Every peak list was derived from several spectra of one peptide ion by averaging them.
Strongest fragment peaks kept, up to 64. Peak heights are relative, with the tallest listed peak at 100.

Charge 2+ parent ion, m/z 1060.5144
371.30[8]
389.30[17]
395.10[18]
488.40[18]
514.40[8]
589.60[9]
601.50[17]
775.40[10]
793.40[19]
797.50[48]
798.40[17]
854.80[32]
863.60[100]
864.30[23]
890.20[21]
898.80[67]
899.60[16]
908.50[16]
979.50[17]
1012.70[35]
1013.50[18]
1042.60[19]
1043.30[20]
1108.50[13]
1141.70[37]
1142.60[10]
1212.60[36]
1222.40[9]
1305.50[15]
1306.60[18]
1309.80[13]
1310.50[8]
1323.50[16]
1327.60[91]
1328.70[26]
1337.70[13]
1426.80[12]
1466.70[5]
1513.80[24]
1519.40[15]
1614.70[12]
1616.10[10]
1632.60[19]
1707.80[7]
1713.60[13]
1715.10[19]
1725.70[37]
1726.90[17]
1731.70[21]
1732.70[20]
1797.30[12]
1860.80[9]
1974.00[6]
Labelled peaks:
y3	389.30
y4	488.40
y5	601.50
y7	797.50
y9	1012.70
y10	1141.70
y11	1212.60
y12	1327.60
y13	1426.80
y14	1513.80
y16	1725.70
y16++	863.60
b3	395.10
b7	793.40
b8	908.50
b9	979.50
b10	1108.50
b11	1222.40
b12	1323.50
b14	1519.40
b15	1632.60
b16	1731.70
b17	1860.80
b18	1974.00
y3-H2O	371.30
y12-H2O	1309.80
y12-NH3	1310.50
y16-H2O	1707.80
b7-H2O	775.40
b12-H2O	1305.50
b12-NH3	1306.60
b15-H2O	1614.70
b8-H2O or y17-H2O++	890.20
y8 or y17++	898.80
y7 13C	798.40
y10 13C	1142.60
y12 13C	1328.70
b16 13C	1732.70
Likeliest peptide: C[Carbamidomethyl]YAPDSVDAENTPVIVEIK
Estimated confidence: 99%
Next best: none in contention
Chemical formula: C92H146N22O33S | Calculated monoisotopic mass: 2119.0143 Da | Taxon: Schizosaccharomyces pombe | Order taken from the database: C1-A3, P4-D5, P13-V14

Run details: Biological source: Schizosaccharomyces pombe. Peptide fragmentation: CID. The fragment scans are low resolution (about ±0.5 m/z).